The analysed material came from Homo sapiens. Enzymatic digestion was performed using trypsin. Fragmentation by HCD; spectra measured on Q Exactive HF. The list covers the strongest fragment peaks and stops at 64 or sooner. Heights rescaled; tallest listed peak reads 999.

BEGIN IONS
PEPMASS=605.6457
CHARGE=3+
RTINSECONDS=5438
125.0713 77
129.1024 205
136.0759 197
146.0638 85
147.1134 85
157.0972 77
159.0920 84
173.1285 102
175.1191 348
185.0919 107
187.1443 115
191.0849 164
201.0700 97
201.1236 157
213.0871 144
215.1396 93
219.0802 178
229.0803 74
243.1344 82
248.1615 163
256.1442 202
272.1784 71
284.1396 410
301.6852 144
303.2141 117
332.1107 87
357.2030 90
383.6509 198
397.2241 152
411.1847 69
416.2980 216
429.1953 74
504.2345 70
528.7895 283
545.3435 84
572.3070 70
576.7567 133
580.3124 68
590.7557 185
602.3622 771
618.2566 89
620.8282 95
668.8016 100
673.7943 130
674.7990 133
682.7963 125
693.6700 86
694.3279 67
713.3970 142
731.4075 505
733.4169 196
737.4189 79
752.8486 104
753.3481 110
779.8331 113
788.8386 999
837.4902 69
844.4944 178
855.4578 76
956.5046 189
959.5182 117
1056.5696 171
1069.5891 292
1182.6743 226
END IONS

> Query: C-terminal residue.
K (lysine).

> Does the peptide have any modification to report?
No, nothing to report.

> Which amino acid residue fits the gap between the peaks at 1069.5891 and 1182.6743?
For a gap of 113.0852, the match is leucine or isoleucine (L/I), with residue mass 113.0841.

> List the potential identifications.
MSMPWILTDHILETK
Confidence: 99%
Other contenders: none

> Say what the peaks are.
129.1024: y1-H2O+
147.1134: y1+
159.0920: immonium W
191.0849: a2+
201.0700: b2-H2O+
219.0802: b2+
248.1615: y2+
332.1107: b3-H2O+
855.4578: y7+
956.5046: y8+
1069.5891: y9+
1182.6743: y10+

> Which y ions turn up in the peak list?
y1, y2, y7, y8, y9 and y10.

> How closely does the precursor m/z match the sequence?
The error is +2.5 ppm relative to the theoretical m/z of 605.6442.

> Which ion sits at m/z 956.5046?
m/z: 956.5046 | Ion: y8+ | Description: the last 8 residues (TDHILETK), charge 1+

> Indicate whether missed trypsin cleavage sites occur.
No missed sites.